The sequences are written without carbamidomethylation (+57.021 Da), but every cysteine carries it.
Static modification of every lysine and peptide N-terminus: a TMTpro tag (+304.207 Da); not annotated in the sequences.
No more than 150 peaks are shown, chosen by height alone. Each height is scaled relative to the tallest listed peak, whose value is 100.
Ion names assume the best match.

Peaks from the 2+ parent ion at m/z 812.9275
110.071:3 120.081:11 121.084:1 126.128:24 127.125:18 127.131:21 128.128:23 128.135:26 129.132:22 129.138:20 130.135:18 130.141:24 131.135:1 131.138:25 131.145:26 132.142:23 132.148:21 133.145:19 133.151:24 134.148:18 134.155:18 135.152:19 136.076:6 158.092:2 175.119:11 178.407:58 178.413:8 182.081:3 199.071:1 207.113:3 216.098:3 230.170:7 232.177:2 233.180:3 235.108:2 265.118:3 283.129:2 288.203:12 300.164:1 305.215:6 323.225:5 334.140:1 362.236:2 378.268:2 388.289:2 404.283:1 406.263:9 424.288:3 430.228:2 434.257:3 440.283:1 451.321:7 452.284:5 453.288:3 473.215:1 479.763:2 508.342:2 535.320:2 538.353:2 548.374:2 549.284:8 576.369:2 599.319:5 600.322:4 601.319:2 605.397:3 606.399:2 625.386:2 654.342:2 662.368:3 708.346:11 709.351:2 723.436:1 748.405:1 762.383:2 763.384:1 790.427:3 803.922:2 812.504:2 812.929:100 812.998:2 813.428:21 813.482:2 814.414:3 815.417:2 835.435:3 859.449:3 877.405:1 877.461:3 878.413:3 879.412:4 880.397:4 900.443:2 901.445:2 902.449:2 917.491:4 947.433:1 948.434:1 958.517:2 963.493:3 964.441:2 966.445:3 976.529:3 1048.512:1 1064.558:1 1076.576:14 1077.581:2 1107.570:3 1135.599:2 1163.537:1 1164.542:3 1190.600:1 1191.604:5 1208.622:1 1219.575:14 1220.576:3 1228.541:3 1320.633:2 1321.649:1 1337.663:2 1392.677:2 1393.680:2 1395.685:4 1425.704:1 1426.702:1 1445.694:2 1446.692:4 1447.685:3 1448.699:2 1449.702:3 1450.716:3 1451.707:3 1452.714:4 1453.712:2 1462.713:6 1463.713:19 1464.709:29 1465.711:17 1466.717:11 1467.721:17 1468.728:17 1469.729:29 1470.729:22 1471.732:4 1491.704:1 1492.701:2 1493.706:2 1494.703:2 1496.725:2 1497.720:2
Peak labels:
- 175.119: y1+ +R
- 288.203: y2+ +I
- 748.405: y6+
- 835.435: y7+ +S
- 963.493: y8+ +Q
- 1076.576: y9+ +I
- 1191.604: y10+ +D
- 434.257: b1+ +E
- 549.284: b2+ +D
- 662.368: b3+ +I
- 790.427: b4+ +Q
- 877.461: b5+ +S
- 976.529: b6+ +V
- 1107.570: b7+ +M
- 1208.622: b8+ +T
- 1337.663: b9+ +E
- 158.092: y1-NH3+
- 859.449: b5-H2O+
- 958.517: b6-H2O+
- 1190.600: b8-H2O+
- 1320.633: b9-NH3+
- 406.263: a1+
- 803.922: precursor-H2O++
- 812.929: precursor++
- 305.215: cleaved tag
- 126.128: reporter
- 127.125: reporter
- 127.131: reporter
- 128.128: reporter
- 128.135: reporter
- 129.132: reporter
- 129.138: reporter
- 130.135: reporter
- 130.141: reporter
- 131.135: reporter
- 131.138: reporter
- 131.145: reporter
- 132.142: reporter
- 132.148: reporter
- 133.145: reporter
- 133.151: reporter
- 134.148: reporter
- 134.155: reporter
- 135.152: reporter
- 813.428: precursor++ 13C
- 1077.581: y9+ 13C
Shortlist:
1. EDIQSVMTEIR (confident, 99%)
Modified residues: only the fixed ones
Molecular formula: C62[13C]7H118N16[15N]2O24S
Mass error: -3.6 ppm
Protein match: Coatomer subunit beta (COPB1, P53618)
Location: 470-480
Protein's organism: Homo sapiens
Neutral mass: 1623.840 Da
Residues the ladder does not order: none

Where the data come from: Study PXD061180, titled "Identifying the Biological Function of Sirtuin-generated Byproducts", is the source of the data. This one is from Homo sapiens. Recorded for this sample: strain: HCT116; material: cell lysate; extract: soluble fraction after 48-58 °C heat gradient; multiplexed treatments: water control, O-acetyl-ADP-ribose, ADP-ribose, nicotinamide, NAD, AMP (1 mM each). Proteins were subjected to digestion with trypsin. Acquired on Orbitrap Fusion Lumos with HCD.